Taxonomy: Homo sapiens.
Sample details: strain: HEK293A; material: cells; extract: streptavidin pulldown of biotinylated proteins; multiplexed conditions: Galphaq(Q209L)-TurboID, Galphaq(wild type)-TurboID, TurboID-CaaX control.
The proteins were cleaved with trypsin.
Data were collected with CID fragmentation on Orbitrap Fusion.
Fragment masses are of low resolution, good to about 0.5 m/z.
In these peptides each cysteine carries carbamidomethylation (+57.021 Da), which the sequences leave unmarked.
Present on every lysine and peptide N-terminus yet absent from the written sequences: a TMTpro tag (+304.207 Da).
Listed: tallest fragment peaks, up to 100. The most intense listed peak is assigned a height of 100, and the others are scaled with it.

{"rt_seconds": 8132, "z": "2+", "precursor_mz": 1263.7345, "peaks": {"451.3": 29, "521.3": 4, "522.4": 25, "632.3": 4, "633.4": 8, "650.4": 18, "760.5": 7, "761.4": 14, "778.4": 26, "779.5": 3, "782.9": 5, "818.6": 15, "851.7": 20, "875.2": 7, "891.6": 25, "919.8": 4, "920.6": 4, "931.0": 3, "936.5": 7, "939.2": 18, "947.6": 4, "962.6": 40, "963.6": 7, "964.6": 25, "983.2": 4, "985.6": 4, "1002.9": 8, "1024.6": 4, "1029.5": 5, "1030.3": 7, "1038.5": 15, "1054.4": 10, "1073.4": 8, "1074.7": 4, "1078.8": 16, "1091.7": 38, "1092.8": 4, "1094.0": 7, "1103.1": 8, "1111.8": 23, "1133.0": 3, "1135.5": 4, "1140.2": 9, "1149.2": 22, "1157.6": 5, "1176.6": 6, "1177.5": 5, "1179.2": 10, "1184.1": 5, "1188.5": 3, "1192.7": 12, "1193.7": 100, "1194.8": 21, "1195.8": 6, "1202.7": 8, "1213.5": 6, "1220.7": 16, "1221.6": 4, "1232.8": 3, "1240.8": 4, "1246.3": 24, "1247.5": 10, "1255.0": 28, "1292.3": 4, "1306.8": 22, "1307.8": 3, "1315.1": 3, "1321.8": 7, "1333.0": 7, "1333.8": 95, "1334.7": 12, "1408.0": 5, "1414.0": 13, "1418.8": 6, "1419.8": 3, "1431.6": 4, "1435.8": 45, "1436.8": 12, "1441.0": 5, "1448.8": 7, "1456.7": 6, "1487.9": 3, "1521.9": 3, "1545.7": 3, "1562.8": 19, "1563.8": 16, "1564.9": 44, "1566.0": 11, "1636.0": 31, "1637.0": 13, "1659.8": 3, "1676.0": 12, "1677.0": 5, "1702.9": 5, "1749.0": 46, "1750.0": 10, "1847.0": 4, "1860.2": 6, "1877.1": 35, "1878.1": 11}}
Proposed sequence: NKLNDLEEALQQAK
Match confidence: 0.99
Not ruled out: none close
Modifications: only the fixed ones
Molecular formula: C92[13C]21H191N23[15N]6O34
Calculated monoisotopic mass: 2525.4635 Da
Matched intensity: 73%
Backbone bonds with an ion: 12 of 13
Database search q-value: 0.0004
Observed mass: 2525.454 Da
Residues whose order the peaks leave open: N1-K2
Identified fragments:
451.3 y1
522.4 y2
650.4 y3
778.4 y4
891.6 y5
962.6 y6
1091.7 y7
1220.7 y8
1333.8 y9
1448.8 y10
1562.8 y11
1676.0 y12
851.7 b2
964.6 b3
1078.8 b4
1193.7 b5
1306.8 b6
1435.8 b7
1564.9 b8
1636.0 b9
818.6 b9++
1749.0 b10
1877.1 b11
939.2 b11++
633.4 y3-NH3
760.5 y4-H2O
761.4 y4-NH3
1074.7 y7-NH3
1202.7 y8-H2O
947.6 b3-NH3
1418.8 b7-NH3
1860.2 b11-NH3
1255.0 p-H2O++
779.5 y4 isotope
963.6 y6 isotope
1092.8 y7 isotope
1194.8 b5 isotope
1221.6 y8 isotope
1307.8 b6 isotope
1334.7 y9 isotope
1419.8 b7-NH3 isotope
1436.8 b7 isotope
1563.8 y11 isotope
1566.0 b8 isotope
1637.0 b9 isotope
1677.0 y12 isotope
1750.0 b10 isotope
1878.1 b11 isotope